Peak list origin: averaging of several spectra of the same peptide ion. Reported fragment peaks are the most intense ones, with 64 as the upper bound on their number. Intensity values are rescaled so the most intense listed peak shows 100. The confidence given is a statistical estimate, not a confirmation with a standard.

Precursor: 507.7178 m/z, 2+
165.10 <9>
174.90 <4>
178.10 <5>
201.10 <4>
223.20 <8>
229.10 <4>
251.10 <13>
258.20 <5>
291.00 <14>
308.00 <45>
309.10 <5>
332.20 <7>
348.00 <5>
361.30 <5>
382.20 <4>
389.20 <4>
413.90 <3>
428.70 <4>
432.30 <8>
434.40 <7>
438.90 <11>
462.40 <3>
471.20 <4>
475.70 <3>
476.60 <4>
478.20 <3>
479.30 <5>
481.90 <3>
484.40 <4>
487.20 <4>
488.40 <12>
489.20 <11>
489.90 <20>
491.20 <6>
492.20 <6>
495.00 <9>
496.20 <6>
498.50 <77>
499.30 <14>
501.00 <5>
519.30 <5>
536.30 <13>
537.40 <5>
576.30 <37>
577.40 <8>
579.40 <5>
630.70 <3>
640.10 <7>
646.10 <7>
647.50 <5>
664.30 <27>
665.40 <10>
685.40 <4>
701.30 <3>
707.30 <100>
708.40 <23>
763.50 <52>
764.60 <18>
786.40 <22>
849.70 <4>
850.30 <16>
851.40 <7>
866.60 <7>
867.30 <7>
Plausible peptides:
1. FC(cam)MGSAWR (99%)
PTMs: carbamidomethylation on C2 | Chemical formula: C44H63N13O11S2 | Cleavages seen: 6 of 7 | Taxon: Schizosaccharomyces pombe | Order taken from the database: W7-R8
Annotated peaks:
165.10 <9> "unknown"
174.90 <4> "unknown"
178.10 <5> "unknown"
201.10 <4> "unknown"
223.20 <8> "unknown"
229.10 <4> "unknown"
251.10 <13> "y4-18^2+"
258.20 <5> "unknown"
291.00 <14> "unknown"
308.00 <45> "b2"
309.10 <5> "unknown"
332.20 <7> "unknown"
348.00 <5> "unknown"
361.30 <5> "y2"
382.20 <4> "unknown"
389.20 <4> "unknown"
413.90 <3> "unknown"
428.70 <4> "unknown"
432.30 <8> "y3"
434.40 <7> "unknown"
438.90 <11> "b3"
462.40 <3> "unknown"
471.20 <4> "unknown"
475.70 <3> "unknown"
476.60 <4> "unknown"
478.20 <3> "b4-18"
479.30 <5> "unknown"
481.90 <3> "unknown"
484.40 <4> "unknown"
487.20 <4> "unknown"
488.40 <12> "unknown"
489.20 <11> "unknown"
489.90 <20> "unknown"
491.20 <6> "unknown"
492.20 <6> "unknown"
495.00 <9> "unknown"
496.20 <6> "unknown"
498.50 <77> "prec-18^2+"
499.30 <14> "unknown"
501.00 <5> "unknown"
519.30 <5> "y4"
536.30 <13> "unknown"
537.40 <5> "unknown"
576.30 <37> "y5"
577.40 <8> "y5 isotope"
579.40 <5> "unknown"
630.70 <3> "unknown"
640.10 <7> "unknown"
646.10 <7> "unknown"
647.50 <5> "unknown"
664.30 <27> "unknown"
665.40 <10> "unknown"
685.40 <4> "unknown"
701.30 <3> "unknown"
707.30 <100> "y6"
708.40 <23> "y6 isotope"
763.50 <52> "unknown"
764.60 <18> "unknown"
786.40 <22> "unknown"
849.70 <4> "unknown"
850.30 <16> "y7-17"
851.40 <7> "y7-17 isotope"
866.60 <7> "unknown"
867.30 <7> "y7"

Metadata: The analysed material came from Schizosaccharomyces pombe. Fragmented by CID. Fragment masses are of low resolution, good to about 0.5 m/z.